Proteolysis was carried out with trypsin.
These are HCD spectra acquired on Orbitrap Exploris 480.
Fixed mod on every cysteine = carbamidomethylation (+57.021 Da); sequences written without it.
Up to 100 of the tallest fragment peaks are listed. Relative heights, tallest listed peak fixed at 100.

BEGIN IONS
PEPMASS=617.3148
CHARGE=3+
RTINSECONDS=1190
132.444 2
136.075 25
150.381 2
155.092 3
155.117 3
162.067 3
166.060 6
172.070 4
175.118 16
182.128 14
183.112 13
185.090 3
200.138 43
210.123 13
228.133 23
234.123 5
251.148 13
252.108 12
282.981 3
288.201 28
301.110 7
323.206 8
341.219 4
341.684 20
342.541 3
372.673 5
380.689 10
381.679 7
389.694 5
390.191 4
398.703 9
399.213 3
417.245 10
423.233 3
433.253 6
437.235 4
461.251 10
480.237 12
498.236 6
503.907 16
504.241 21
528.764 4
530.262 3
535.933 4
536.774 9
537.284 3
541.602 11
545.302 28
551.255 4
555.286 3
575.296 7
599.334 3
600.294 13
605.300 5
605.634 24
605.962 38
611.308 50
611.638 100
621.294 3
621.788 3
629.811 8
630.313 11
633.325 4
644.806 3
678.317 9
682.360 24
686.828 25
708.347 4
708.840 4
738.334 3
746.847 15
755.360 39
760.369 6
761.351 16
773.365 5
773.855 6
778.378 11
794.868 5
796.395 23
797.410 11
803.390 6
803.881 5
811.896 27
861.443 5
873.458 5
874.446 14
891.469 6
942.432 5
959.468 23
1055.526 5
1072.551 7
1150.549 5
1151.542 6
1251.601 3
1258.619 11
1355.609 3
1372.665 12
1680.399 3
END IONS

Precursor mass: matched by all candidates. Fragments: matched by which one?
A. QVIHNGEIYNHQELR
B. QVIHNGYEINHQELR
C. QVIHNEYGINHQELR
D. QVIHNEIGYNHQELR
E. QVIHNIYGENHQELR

It is A, QVIHNGEIYNHQELR. Looking at matched b and y ions, we get 24 for A, 17 for B, 17 for C, 20 for D and 17 for E.

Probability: 0.99
Peak annotations:
136.075: Y immonium
172.070: internal NG
175.118: y1
200.138: a2
210.123: b2-H2O
228.133: b2
251.148: internal IH
252.108: internal HN
288.201: y2
323.206: b3-H2O
341.219: b3
341.684: y5^2
380.689: b7-H2O^2
389.694: b7^2
390.191: y6-NH3^2
398.703: y6^2
417.245: y3
437.235: b8-H2O^2
461.251: b4-NH3
480.237: y7^2
503.907: y12^3
504.241: y12^3+i
536.774: y8^2
541.602: y13^3
545.302: y4
575.296: b5-NH3
611.308: precursor-H2O^3
611.638: precursor-NH3^3
621.294: y10-NH3^2
629.811: y10^2
630.313: y10^2+i
644.806: b11-NH3^2
678.317: y11-NH3^2
682.360: y5
686.828: y11^2
708.347: b12-H2O^2
708.840: b12-NH3^2
746.847: y12-NH3^2
755.360: y12^2
760.369: b7-H2O
761.351: b7-NH3
773.365: b13-NH3^2
778.378: b7
796.395: y6
803.390: y13-NH3^2
811.896: y13^2
861.443: y14^2
873.458: b8-H2O
874.446: b8-NH3
891.469: b8
942.432: y7-NH3
959.468: y7
1055.526: y8-NH3
1072.551: y8
1150.549: b10-H2O
1151.542: b10-NH3
1258.619: y10
1355.609: y11-NH3
1372.665: y11